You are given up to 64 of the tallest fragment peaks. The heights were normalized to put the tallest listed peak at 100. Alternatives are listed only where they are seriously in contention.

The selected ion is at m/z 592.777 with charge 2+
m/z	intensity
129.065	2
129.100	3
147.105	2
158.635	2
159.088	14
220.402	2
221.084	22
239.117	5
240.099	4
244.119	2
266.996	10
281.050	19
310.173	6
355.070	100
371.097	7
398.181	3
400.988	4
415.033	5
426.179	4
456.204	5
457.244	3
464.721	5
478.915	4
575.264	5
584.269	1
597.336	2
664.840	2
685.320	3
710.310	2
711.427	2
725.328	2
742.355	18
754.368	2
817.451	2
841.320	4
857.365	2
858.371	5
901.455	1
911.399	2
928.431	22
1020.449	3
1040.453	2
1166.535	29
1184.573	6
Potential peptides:
1. QQWGNNFYK (almost certain, 99%)
Monoisotopic mass: 1183.5411 Da
Explained intensity: 24%
Bond coverage: 5 of 8
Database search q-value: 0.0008
Neutral mass: 1183.539 Da
Stretches of unproven order: Y8-K9
Annotated peaks:
239.12,b2-H2O
240.10,b2-NH3
310.17,y2
426.18,b3-NH3
456.20,y7-NH3++
457.24,y3
464.72,y7++
584.27,prec-NH3++
685.32,y5
710.31,b6-H2O
725.33,y6-NH3
742.36,y6
857.37,b7-H2O
911.40,y7-NH3
928.43,y7
1020.45,b8-H2O

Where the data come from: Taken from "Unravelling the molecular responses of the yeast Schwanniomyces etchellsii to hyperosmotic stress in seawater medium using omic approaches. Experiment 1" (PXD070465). Experimental condition: organism: Schwanniomyces etchellsii; strain: CECT 11406; material: yeast cells. The peptides come from proteins digested with trypsin. MS/MS acquired on TripleTOF 6600+.